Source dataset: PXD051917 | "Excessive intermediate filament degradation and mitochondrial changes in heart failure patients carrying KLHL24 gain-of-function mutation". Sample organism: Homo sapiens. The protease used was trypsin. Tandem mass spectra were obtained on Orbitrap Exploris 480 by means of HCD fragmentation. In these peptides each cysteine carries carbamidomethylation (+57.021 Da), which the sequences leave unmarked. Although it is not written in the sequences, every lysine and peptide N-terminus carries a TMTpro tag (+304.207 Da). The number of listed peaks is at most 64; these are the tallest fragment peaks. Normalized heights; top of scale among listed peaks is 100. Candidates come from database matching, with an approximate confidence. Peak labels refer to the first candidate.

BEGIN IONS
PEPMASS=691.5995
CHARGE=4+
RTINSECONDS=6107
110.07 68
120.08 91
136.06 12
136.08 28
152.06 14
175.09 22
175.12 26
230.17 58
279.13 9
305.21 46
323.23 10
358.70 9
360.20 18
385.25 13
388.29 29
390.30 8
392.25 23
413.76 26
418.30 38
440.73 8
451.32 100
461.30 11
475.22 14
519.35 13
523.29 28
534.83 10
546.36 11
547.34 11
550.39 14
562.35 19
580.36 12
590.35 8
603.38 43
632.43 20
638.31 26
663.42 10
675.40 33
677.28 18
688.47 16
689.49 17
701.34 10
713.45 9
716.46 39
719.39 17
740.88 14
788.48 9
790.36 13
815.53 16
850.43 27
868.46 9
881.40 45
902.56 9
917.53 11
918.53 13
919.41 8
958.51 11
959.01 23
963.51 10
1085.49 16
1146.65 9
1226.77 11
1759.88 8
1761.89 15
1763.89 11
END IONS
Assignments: 120.08 imm F, 175.12 y1, 305.21 tag ion, 360.20 y3, 392.25 b1, 475.22 y4, 523.29 b2, 638.31 b3, 677.28 y6, 688.47 internal GVVK, 740.88 y10²⁺, 790.36 y7, 868.46 y13²⁺, 881.40 b5, 919.41 y8, 1085.49 b7
Likeliest peptide: SMDQDFGVVKEEISDDNAR
Confidence in the match: almost certain, 99%
Close rivals: none
Mods: only the fixed ones
Elemental formula: C104[13C]14H189N27[15N]4O42S
Monoisotopic mass: 2762.3678 Da
Share of listed intensity explained: 31%
Bonds covered: 13 of 18
Source protein: Segment polarity protein dishevelled homolog DVL-2 (DVL2, O14641)
Organism: Homo sapiens
Measured neutral mass: 2762.369 Da
Residues the ladder does not order: Q4-D5, K10-E11, S14-D15, N17-A18